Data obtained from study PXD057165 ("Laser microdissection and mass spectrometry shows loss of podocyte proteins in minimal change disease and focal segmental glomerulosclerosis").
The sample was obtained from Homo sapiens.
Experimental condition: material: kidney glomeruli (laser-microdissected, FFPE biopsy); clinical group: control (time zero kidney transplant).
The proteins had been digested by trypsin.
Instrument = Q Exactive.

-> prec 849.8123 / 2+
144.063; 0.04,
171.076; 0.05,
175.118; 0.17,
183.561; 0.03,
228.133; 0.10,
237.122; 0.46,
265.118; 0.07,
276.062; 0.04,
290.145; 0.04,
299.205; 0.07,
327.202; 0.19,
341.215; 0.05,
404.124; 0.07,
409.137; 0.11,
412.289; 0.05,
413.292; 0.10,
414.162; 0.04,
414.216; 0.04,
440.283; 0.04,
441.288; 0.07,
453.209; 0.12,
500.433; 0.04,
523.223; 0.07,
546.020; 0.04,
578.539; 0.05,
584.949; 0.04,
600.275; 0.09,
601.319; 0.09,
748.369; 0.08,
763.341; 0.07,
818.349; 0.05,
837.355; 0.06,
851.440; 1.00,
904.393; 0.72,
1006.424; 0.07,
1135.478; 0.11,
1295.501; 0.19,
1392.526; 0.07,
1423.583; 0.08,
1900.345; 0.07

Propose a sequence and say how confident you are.
C(cam)DQC(cam)EENYFYN(deam)R
Confidence: very strong

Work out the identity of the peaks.
- 175.118: y1
- 276.062: b2
- 290.145: y2
- 404.124: b3
- 453.209: y3
- 600.275: y4
- 763.341: y5
- 1006.424: y7
- 1135.478: y8
- 1295.501: y9

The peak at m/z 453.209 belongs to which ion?
Ion: y3. m/z: 453.209. Corresponds to the last 3 residues (YNR), charge 1+.

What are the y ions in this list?
y1, y2, y3, y4, y5, y7, y8 and y9.

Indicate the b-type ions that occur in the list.
b2 and b3.

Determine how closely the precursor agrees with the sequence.
Computed m/z 849.8116, giving +0.8 ppm error.